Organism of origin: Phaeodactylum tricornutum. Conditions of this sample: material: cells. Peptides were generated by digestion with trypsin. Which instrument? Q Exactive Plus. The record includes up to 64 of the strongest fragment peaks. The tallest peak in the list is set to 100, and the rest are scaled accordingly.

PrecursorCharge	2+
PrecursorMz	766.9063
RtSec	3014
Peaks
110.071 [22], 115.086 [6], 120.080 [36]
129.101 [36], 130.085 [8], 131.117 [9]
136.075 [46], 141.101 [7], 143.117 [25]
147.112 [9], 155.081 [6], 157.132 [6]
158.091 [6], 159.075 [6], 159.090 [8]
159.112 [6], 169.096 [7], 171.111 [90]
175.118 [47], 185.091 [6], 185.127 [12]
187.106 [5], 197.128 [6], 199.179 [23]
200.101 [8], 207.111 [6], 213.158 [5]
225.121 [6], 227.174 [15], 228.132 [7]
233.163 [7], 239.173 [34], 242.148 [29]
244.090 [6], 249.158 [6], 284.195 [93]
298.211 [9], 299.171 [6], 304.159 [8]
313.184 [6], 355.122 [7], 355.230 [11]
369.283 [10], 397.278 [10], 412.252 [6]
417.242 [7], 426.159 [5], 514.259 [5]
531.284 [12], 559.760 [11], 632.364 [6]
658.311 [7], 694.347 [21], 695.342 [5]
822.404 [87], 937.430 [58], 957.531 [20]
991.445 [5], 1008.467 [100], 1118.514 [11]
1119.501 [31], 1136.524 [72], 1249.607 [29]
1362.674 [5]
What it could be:
- VALLQADGAYNLER, 99%
Modifications: none; Formula: C67H109N19O22; Calculated monoisotopic mass: 1531.7995 Da; Mass error: -0.9 ppm; Share of listed intensity explained: 74%; Backbone bonds with an ion: 11 of 13; Protein match: Uncharacterized protein (PTTT1_LOCUS46098, A0A8J9XBM4); Position in protein: 34-47; Organism: Phaeodactylum tricornutum
Ions assigned:
* 136.075 = Imm-Y
* 143.117 = a2
* 157.132 = int AL-CO
* 158.091 = y1-NH3
* 171.111 = b2
* 175.118 = y1
* 185.127 = int AL
* 199.179 = int LL-CO
* 200.101 = int QA
* 227.174 = int LL
* 228.132 = int NL
* 242.148 = int LQ
* 244.090 = int ADG
* 284.195 = b3
* 298.211 = int ALL
* 304.159 = y2
* 313.184 = int LQA
* 355.230 = int LLQ
* 369.283 = a4
* 397.278 = b4
* 417.242 = y3
* 514.259 = y4-NH3
* 531.284 = y4
* 559.760 = y10-H2O²⁺
* 694.347 = y5
* 822.404 = y7
* 937.430 = y8
* 991.445 = y9-NH3
* 1008.467 = y9
* 1118.514 = y10-H2O
* 1119.501 = y10-NH3
* 1136.524 = y10
* 1249.607 = y11